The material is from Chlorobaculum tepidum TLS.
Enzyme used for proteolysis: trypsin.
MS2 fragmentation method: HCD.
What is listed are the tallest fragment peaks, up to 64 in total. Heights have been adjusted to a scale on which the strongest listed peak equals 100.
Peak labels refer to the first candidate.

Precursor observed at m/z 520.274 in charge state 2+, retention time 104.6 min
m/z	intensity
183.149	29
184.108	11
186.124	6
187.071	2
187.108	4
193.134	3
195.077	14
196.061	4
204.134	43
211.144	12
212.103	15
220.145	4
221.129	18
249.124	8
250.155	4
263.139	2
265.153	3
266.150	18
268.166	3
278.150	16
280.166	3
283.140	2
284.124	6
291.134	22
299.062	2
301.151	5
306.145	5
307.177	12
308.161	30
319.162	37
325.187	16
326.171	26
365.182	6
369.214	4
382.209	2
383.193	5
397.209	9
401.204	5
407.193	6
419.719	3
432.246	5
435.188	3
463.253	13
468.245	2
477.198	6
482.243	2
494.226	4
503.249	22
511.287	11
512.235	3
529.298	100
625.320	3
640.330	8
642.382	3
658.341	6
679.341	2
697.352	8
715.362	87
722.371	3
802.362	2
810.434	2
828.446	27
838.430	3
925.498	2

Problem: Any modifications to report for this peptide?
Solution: None to report.

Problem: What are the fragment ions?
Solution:
- y2+, 204.134
- y3+, 319.162
- y4+, 432.246
- y5+, 529.298
- y5++, 265.153
- y6+, 658.341
- y7+, 715.362
- y8+, 828.446
- y9+, 925.498
- y9++, 463.253
- b2+, 212.103
- b3+, 325.187
- b4+, 382.209
- y2-H2O+, 186.124
- y2-NH3+, 187.108
- y3-H2O+, 301.151
- y5-H2O+, 511.287
- y6-H2O+, 640.330
- y7-H2O+, 697.352
- y8-H2O+, 810.434
- b2-NH3+, 195.077
- b3-H2O+, 307.177
- b3-NH3+, 308.161
- b4-NH3+, 365.182
- b5-NH3+, 494.226
- a2+, 184.108
- PL-CO internal, 183.149
- GE internal, 187.071
- PL internal, 211.144
- PLG internal, 268.166
- GEP internal, 284.124
- PID internal, 326.171
- PIDG internal, 383.193
- PLGE internal, 397.209

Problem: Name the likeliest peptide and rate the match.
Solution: NPLGEPIDGK
Confidence in the match: 99%
Lower-ranked matches: n/a